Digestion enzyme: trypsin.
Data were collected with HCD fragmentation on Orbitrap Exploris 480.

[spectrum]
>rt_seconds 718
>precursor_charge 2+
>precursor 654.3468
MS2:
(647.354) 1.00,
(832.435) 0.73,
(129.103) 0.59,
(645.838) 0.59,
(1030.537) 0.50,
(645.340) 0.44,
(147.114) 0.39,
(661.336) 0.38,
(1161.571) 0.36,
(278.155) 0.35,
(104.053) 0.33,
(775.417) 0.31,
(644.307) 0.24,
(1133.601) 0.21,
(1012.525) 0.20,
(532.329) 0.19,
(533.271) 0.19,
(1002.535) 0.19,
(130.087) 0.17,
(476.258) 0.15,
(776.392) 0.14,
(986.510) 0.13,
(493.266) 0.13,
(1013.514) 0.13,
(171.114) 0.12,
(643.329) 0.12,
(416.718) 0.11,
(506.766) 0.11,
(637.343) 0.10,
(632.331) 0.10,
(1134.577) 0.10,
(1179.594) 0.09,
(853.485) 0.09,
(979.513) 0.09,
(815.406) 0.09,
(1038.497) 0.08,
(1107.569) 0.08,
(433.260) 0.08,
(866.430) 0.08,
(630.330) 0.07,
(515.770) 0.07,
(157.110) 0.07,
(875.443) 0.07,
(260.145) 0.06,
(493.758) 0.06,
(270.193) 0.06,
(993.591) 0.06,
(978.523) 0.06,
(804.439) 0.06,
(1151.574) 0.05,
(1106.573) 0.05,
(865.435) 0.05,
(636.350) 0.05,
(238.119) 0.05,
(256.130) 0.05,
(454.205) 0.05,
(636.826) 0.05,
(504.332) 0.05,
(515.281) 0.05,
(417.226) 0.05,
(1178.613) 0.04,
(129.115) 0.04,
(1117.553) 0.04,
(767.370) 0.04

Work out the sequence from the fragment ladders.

The neutral mass calculated from the precursor m/z 654.3468 and charge 2+ is 1306.679 Da.

Beginning at water plus a proton (19.018), read the y ions from the C-terminus:
y1 147.114: +128.096 = K
y2 278.155: +131.041 = M
y4 476.258: +198.103 = a gap, perhaps P + T
y5 533.271: +57.013 = G
y6 661.336: +128.065 = Q
y8 875.443: +214.107 = a gap, perhaps D + V
y9 1038.497: +163.054 = Y
y10 1151.574: +113.077 = L/I
How far from the last y ion to MH+? 156.11 = R

The b series goes from the N-terminus, and its starting value is a proton (1.007):
b2 270.193: +269.186 = a gap, perhaps L/I + R
b3 433.260: +163.067 = Y
b4 532.329: +99.069 = V
b5 647.354: +115.025 = D
b6 775.417: +128.063 = Q
b7 832.435: +57.018 = G
b9 1030.537: +198.102 = a gap, perhaps P + T
b10 1161.571: +131.034 = M
MH+ less water exceeds the last b ion by 128.10, corresponding to K

Partial sequence: RLYVDQG[198.102 Da]MK. L stands for leucine or isoleucine, which have the same mass.

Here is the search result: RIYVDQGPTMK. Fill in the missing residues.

- PT: calculated 198.100, observed 198.102
The whole peptide comes to 1306.670 Da, against 1306.679 measured.

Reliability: 0.99
Fragment annotation:
- M immonium, 104.05
- y(1)-H2O, 129.10
- a(1), 129.12
- y(1)-NH3, 130.09
- y(1), 147.11
- GPT-H2O internal, 238.12
- GPT internal, 256.13
- y(2)-H2O, 260.15
- b(2), 270.19
- y(2), 278.16
- b(7)++, 416.72
- b(3), 433.26
- y(4), 476.26
- a(4), 504.33
- b(9)-H2O++, 506.77
- b(9)++, 515.77
- b(4), 532.33
- y(5), 533.27
- b(5)-NH3, 630.33
- y(6)-H2O, 643.33
- y(6)-NH3, 644.31
- prec-H2O++, 645.34
- prec-NH3++, 645.84
- b(5), 647.35
- y(6), 661.34
- b(6), 775.42
- a(7), 804.44
- b(7)-NH3, 815.41
- b(7), 832.44
- y(8), 875.44
- a(9), 1002.54
- b(9)-H2O, 1012.53
- b(9)-NH3, 1013.51
- b(9), 1030.54
- y(9), 1038.50
- y(10), 1151.57
- b(10), 1161.57